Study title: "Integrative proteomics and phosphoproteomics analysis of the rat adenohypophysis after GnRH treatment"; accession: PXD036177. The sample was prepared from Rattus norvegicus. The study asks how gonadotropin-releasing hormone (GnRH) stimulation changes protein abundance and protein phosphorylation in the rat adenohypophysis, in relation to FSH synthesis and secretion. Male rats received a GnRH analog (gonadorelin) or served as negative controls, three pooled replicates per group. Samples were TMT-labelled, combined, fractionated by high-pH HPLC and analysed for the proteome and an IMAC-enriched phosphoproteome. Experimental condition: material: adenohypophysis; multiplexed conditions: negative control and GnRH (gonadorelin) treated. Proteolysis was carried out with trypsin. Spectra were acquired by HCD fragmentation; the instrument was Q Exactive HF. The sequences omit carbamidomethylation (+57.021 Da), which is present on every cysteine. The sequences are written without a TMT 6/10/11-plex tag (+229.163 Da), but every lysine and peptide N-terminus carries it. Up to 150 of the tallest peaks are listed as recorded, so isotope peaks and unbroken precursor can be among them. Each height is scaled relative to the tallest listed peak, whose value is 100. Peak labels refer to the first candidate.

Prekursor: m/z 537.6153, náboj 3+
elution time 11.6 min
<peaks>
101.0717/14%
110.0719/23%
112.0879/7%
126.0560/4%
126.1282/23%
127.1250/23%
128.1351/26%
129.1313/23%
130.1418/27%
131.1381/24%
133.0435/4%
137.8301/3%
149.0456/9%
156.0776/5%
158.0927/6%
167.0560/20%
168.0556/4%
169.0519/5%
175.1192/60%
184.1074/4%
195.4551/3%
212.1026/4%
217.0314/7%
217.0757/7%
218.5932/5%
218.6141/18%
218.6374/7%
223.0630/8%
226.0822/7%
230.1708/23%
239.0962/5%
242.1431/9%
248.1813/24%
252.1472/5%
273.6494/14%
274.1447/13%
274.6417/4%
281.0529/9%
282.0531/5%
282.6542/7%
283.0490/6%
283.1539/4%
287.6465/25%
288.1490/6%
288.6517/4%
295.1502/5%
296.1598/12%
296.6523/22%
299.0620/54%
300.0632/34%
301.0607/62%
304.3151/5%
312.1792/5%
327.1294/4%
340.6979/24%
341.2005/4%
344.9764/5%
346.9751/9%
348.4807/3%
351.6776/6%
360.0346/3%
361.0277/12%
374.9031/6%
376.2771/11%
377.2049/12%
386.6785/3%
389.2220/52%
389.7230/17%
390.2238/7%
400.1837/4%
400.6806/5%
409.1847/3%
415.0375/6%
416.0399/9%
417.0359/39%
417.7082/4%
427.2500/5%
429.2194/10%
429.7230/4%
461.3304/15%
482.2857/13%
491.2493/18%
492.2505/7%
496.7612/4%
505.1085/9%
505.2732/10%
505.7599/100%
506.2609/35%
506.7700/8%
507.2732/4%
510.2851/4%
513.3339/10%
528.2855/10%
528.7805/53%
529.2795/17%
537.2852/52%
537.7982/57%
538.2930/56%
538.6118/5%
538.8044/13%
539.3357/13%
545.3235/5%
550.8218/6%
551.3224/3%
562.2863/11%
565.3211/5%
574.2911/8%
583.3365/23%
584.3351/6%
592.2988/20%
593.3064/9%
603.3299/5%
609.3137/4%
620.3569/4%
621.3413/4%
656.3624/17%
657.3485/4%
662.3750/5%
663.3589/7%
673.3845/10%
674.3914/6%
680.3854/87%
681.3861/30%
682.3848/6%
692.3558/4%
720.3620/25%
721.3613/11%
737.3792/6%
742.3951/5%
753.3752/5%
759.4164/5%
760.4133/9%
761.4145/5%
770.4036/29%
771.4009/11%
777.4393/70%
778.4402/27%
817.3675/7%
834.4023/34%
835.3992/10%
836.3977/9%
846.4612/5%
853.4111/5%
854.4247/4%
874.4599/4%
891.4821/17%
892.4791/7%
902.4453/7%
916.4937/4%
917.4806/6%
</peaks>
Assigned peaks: 175.12: y_1, 312.18: y_2, 482.29: y_4, 583.34: y_5, 680.39: y_6, 340.70: y_6^2+, 777.44: y_7, 389.22: y_7^2+, 891.48: y_8, 377.20: b_1, 491.25: b_2, 592.30: b_3, 720.36: b_4, 834.40: b_5, 158.09: y_1-NH3, 295.15: y_2-NH3, 565.32: y_5-H2O, 662.38: y_6-H2O, 663.36: y_6-NH3, 760.41: y_7-NH3, 874.46: y_8-NH3, 609.31: y_11-NH3^2+, 427.25: b_2-CH4SO, 574.29: b_3-H2O, 656.36: b_4-CH4SO, 770.40: b_5-CH4SO, 817.37: b_5-NH3, 296.16: internal PPT, 603.33: internal PPTGIH, 101.07: imm Q, 110.07: imm H, 112.09: imm R-NH3, 230.17: whole tag, 126.13: tag reporter, 127.13: tag reporter, 128.14: tag reporter, 129.13: tag reporter, 130.14: tag reporter, 131.14: tag reporter, 341.20: y_6^2+ M+1, 389.72: y_7^2+ M+1, 390.22: y_7^2+ M+2, 492.25: b_2 M+1, 584.34: y_5 M+1, 593.31: b_3 M+1, 681.39: y_6 M+1, 682.38: y_6 M+2, 721.36: b_4 M+1, 761.41: y_7-NH3 M+1, 771.40: b_5-CH4SO M+1, 778.44: y_7 M+1, 835.40: b_5 M+1, 836.40: b_5 M+2, 892.48: y_8 M+1
Proposed peptides:
- M[Oxidation]NTQNPPTGIHR (confidence 99%)
Mods: oxidation on M1; Theoretical neutral mass: 1609.8198 Da; Share of listed intensity explained: 45%; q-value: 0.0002; Protein match: Inositol polyphosphate 5-phosphatase OCRL (Ocrl, D3ZGS3); Protein positions: 166-177; Organism: Rattus norvegicus